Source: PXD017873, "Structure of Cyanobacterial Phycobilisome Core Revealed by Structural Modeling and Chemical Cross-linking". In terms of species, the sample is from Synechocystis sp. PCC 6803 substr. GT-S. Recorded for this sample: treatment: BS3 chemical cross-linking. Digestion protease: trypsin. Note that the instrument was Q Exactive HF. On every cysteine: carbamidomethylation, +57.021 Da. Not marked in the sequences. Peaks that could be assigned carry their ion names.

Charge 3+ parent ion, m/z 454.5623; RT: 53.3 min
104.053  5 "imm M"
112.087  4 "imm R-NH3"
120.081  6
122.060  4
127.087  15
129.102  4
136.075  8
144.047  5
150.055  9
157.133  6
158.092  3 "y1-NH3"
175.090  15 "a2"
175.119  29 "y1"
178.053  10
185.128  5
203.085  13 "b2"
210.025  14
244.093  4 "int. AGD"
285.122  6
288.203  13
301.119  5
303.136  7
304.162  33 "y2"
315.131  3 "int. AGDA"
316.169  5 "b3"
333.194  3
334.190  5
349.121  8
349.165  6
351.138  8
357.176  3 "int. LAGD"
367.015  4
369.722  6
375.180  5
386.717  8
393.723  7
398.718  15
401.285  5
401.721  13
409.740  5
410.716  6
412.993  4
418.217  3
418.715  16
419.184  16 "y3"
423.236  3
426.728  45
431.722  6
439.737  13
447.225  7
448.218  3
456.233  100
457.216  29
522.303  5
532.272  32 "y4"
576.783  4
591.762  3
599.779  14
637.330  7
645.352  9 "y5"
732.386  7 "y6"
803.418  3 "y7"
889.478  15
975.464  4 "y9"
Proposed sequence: AMLAGDASILDER (0.99)
Theoretical neutral mass: 1360.6657 Da; Error: -0.4 ppm; Share of listed intensity explained: 27%; Backbone bonds with an ion: 10 of 12; Source protein: Allophycocyanin beta chain (apcB, Q01952); Residues: 95-107; Species: Synechocystis sp.; Peptide ends: one end was not made by the enzyme; Residues the ladder does not order: A1-M2, G5-D6